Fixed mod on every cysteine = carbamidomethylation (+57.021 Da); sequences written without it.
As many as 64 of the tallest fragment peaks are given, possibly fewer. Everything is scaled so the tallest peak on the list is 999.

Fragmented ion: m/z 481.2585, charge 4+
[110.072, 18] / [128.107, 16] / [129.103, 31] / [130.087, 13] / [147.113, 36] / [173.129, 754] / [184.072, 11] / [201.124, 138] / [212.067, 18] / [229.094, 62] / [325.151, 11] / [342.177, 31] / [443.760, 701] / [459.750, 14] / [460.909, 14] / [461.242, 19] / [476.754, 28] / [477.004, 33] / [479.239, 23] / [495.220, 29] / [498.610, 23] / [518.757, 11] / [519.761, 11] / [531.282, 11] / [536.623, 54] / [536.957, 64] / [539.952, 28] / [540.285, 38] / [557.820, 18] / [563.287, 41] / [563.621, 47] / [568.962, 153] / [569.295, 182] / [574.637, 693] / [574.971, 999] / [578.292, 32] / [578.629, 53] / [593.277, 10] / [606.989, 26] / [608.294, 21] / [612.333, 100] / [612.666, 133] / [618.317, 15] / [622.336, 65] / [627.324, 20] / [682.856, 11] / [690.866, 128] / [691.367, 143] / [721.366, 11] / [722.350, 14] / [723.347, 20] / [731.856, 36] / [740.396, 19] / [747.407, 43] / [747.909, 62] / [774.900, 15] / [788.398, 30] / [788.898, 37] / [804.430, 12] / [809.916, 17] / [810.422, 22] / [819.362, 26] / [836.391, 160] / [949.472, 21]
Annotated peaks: 147.113 y1 +K | 443.760 y7++ | 557.820 y9++ +LD | 622.336 y10++ +E | 690.866 y11++ +H | 460.909 y11+++ | 747.407 y12++ +L | 498.610 y12+++ | 804.430 y13++ +N | 536.623 y13+++ | 574.637 y14+++ +N | 612.333 y15+++ +L | 201.124 b2 +SL | 461.242 b8++ | 518.757 b9++ +D | 774.900 b13++ | 129.103 y1-H2O | 130.087 y1-NH3 | 173.129 a2 | 476.754 p-H2O++++ | 477.004 p-NH3++++ | 229.094 internal NN | 342.177 internal LNN | 479.239 internal NNLH | 495.220 internal HELD | 110.072 imm H | 536.957 y13+++ M+1 | 574.971 y14+++ M+1 | 612.666 y15+++ M+1 | 691.367 y11++ M+1 | 747.909 y12++ M+1
Peptide: SLNNLHELDLRENNLK
Chance of being right: 99%
Molecular formula: C81H136N26O28
Precursor mass error: +1.6 ppm
Explained intensity: 79%
Backbone bonds with an ion: 11 of 15
Protein match: Volume-regulated anion channel subunit LRRC8B (LRRC8B, Q6P9F7)
Position in protein: 606-621
Protein's organism: Homo sapiens
Observed mass: 1921.005 Da
Order not shown by the fragments: L10-N13, N14-L15

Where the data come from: Source species: Homo sapiens. Fragment ions were generated by HCD.